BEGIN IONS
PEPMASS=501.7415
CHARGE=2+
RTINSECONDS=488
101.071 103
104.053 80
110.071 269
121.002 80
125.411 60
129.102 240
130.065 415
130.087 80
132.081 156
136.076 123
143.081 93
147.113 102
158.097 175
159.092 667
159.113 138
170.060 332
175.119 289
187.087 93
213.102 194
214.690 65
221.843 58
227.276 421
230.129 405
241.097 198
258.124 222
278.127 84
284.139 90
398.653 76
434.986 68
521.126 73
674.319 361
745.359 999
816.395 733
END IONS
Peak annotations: immonium Q 101.07, int(AA) 143.08, immonium W 159.09, y1 175.12, a2 230.13, b2 258.12, y6 674.32, y7 745.36, y8 816.40
Ranked matches:
1. WAAGDQQAR, very strong, 99%
Mods: none | Chemical formula: C42H63N15O14 | Calculated monoisotopic mass: 1001.4679 Da | Intensity explained: 51% | Backbone bonds with an ion: 4 of 8 | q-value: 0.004 | Peptide ends: one end was not made by the enzyme

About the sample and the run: Peptides were generated by digestion with trypsin. The fragments were produced by HCD.